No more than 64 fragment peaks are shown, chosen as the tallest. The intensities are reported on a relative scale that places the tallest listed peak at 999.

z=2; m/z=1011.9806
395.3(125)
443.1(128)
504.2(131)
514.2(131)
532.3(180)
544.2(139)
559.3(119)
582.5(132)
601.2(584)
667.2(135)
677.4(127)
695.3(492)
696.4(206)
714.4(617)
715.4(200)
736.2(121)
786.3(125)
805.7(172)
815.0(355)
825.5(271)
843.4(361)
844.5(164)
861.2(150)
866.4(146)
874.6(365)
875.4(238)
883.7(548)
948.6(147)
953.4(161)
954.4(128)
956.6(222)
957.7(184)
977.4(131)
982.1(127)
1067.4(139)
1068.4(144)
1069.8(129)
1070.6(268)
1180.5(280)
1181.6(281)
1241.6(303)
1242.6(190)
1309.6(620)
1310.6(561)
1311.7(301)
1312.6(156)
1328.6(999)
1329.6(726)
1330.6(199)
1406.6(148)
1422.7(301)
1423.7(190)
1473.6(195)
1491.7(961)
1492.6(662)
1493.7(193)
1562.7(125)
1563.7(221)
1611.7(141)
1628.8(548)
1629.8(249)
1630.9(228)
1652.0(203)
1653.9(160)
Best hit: TGVHHYSGNNIELGTAC[Carbamidomethyl]GK[Label:13C(6)15N(2)] (confident)
Mods: carbamidomethylation on C17 and a heavy SILAC label on K19
Formula: C78[13C]6H131N25[15N]2O29S
Precursor error: -0.1 ppm
Intensity explained: 71%
Bond coverage: 12 of 18
From protein: Large ribosomal subunit protein eL30 (RPL30, P62888)
Location: 69-87
Species: Homo sapiens
Stretches of unproven order: T1-V3, G8-N9, A16-K19
Fragment matches: 395.3 = b4 | 443.1 = y4 | 504.2 = a5 | 514.2 = b5-H2O | 532.3 = b5 | 544.2 = y5 | 601.2 = y6 | 677.4 = b6-H2O | 695.3 = b6 | 714.4 = y7 | 715.4 = y7 M+1 | 815.0 = y15++ | 825.5 = y8-H2O | 843.4 = y8 | 844.5 = y8 M+1 | 883.7 = y16++ | 953.4 = b9 | 956.6 = y9 | 1067.4 = b10 | 1070.6 = y10 | 1180.5 = b11 | 1241.6 = y12 | 1242.6 = y12 M+1 | 1309.6 = b12 | 1310.6 = b12 M+1 | 1328.6 = y13 | 1329.6 = y13 M+1 | 1422.7 = b13 | 1423.7 = b13 M+1 | 1491.7 = y14 | 1492.6 = y14 M+1 | 1562.7 = b15-H2O | 1563.7 = b15-NH3 | 1611.7 = y15-NH3 | 1628.8 = y15 | 1629.8 = y15 M+1

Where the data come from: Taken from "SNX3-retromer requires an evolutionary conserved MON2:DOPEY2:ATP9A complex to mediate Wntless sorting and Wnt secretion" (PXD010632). Source organism: Homo sapiens. The sample: strain: RPE-1; material: cell lysate; extract: GFP nanotrap immunoprecipitation; silac channels: GFP (light), GFP-SNX3 (medium), GFP-SNX12 (heavy). Digestion enzyme: trypsin. For these measurements the instrument was LTQ Orbitrap Velos and fragmentation was done by CID. Expect fragment mass errors of up to 0.5 m/z.